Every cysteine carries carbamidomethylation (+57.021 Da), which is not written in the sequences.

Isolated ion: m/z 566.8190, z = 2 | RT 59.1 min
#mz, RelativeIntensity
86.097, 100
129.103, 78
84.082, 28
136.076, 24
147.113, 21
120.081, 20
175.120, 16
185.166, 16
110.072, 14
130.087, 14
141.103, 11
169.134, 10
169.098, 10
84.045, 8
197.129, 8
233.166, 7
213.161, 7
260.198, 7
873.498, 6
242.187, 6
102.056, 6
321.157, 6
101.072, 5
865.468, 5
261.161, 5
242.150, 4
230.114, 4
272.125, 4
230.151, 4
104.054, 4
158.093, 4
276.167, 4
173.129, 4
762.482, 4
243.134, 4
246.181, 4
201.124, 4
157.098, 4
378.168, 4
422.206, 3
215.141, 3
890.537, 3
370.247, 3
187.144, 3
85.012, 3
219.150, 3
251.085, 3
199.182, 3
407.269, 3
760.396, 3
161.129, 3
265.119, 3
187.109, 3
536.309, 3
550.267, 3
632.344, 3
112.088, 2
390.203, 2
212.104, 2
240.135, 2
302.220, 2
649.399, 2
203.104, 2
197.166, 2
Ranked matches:
- APVYN(+0.98)VIEVK | less likely, 30%
- another sequence or form | more likely than not, 70%
Precursor neutral mass: 1131.623 Da
Peaks accounted for: 84.045 = E-H2O immonium, 84.082 = K-NH3 immonium, 86.097 = L/I immonium, 102.056 = E immonium, 129.103 = y1-H2O, 130.087 = y1-NH3, 136.076 = Y immonium, 141.103 = a2, 147.113 = y1, 169.098 = b2, 246.181 = y2, 378.168 = int. VYN(+0.98), 865.468 = y7

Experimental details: The study covers Candidatus Kuenenia stuttgartensis and Candidatus Brocadia sapporoensis. Conditions of this sample: material: enrichment culture biomass. Peptides were produced with trypsin as the protease. Mass spectrometer Q Exactive, fragmentation HCD.